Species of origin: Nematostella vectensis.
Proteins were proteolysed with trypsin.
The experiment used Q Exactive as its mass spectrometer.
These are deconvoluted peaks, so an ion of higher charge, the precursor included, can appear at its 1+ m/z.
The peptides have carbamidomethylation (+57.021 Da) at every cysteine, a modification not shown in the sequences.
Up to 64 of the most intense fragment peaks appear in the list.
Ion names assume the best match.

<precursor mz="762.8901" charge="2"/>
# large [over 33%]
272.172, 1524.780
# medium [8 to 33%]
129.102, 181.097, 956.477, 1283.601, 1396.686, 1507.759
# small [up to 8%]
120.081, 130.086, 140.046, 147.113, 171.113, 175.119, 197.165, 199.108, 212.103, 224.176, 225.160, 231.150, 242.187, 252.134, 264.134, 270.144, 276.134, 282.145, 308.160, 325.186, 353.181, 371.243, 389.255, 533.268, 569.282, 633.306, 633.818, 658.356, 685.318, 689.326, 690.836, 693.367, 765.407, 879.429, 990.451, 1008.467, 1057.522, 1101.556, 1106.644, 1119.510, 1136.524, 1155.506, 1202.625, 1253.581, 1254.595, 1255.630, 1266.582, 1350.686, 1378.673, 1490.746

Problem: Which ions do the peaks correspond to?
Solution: imm. F at 120.081 | y1-H2O at 129.102 | y1-NH3 at 130.086 | y1 at 147.113 | b2-H2O at 224.176 | b2-NH3 at 225.160 | b2 at 242.187 | b3-H2O at 371.243 | b3 at 389.255 | y5 at 693.367 | y7 at 879.429 | y8 at 1008.467 | y9-NH3 at 1119.510 | y9 at 1136.524 | y10-NH3 at 1266.582 | y10 at 1283.601 | a11 at 1350.686 | b11 at 1378.673 | y11 at 1396.686 | precursor at 1524.780

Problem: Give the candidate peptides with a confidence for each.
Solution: {"KLFQEDANRFEK": "90%"}